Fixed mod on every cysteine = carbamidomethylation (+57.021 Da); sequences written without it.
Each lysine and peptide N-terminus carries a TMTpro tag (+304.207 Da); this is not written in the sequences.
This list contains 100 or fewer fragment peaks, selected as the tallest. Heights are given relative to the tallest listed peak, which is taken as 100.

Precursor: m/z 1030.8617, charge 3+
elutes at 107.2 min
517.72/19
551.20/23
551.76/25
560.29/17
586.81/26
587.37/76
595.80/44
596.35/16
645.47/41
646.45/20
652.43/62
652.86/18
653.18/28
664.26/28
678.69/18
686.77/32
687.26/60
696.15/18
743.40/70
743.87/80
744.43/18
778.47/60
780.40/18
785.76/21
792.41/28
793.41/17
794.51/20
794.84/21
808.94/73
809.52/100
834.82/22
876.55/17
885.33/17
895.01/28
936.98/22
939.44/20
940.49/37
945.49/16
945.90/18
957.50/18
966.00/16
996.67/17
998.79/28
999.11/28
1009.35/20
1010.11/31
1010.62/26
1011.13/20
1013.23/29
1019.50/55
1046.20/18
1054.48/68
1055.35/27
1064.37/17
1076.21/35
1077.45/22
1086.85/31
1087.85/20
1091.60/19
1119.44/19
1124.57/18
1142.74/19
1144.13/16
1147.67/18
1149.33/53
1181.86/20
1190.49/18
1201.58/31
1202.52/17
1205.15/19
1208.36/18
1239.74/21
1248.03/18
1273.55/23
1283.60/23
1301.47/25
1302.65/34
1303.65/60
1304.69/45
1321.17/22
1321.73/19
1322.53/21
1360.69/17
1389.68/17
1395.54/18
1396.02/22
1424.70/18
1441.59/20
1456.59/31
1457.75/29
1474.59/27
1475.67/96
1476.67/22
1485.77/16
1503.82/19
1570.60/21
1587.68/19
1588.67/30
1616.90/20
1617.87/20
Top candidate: TEIQQQSALSLLN(+0.98)GTFDFQNDFLR
Match confidence: 90%
Also possible: none
Mods: deamidation on N13
Elemental formula: C131[13C]7H213N33[15N]2O45
Monoisotopic mass: 3089.5630 Da
Matched intensity: 25%
Bond coverage: 10 of 23
Organism: Homo sapiens
Precursor neutral mass: 3089.563 Da
Peak identities: y5 = 664.26 | y6 = 792.41 | y6 M+1 = 793.41 | y13++ = 794.51 | b12++ = 808.94 | y7 = 939.44 | b15++ = 945.49 | b16-H2O++ = 1010.11 | b16++ = 1019.50 | y8 = 1054.48 | y8 M+1 = 1055.35 | b8 = 1190.49 | y9 = 1201.58 | y9 M+1 = 1202.52 | y10 = 1302.65 | b9 = 1303.65 | b9 M+1 = 1304.69 | y12 = 1474.59 | b11-H2O = 1485.77 | b11 = 1503.82 | y13 = 1587.68 | b12 = 1616.90 | b12 M+1 = 1617.87

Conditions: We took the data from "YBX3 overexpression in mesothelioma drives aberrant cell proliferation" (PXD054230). This one is from Homo sapiens. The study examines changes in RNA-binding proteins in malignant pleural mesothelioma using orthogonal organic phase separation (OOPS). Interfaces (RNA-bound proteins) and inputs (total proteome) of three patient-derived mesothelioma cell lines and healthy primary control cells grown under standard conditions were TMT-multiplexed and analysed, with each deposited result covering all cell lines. Conditions of this sample: material: cultured cells; mixed conditions: mesothelioma patient-derived cell lines 7T, 8T, 13T and healthy primary control cells. The enzyme used for digestion was trypsin. Run on Orbitrap Fusion Lumos, fragmented with CID. Fragment m/z values are accurate only to about 0.5.